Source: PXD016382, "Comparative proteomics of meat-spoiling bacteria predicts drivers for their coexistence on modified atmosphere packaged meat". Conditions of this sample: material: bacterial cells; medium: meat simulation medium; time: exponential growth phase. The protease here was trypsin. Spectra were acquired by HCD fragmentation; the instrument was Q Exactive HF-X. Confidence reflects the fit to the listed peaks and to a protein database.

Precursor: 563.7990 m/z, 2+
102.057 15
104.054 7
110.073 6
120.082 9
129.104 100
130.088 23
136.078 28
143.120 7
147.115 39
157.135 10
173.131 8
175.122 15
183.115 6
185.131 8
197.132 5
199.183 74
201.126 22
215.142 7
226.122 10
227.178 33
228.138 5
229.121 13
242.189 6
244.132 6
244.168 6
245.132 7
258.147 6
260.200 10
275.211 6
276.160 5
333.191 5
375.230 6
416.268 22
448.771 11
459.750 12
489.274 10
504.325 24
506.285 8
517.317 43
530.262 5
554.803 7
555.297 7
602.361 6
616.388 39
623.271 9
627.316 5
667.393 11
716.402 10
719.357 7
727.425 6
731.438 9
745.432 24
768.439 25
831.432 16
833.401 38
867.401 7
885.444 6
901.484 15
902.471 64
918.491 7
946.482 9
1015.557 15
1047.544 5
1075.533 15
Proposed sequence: DDKTYPFIK
Conf.: very high, 99%
Lower-ranked matches: none found
Modified residues: none; Molecular formula: C53H79N11O16; Explained intensity: 31%; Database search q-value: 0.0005; Order not fixed by the main ion series: P6-F7
Peak annotations: imm(F) 120.082, y1-H2O 129.104, y1-NH3 130.088, imm(Y) 136.078, y1 147.115, y2-H2O 242.189, y2 260.200, y7 2+ 448.771, y4 504.325, y8 2+ 506.285, b5 623.271, y5 667.393, y6 768.439, b7 867.401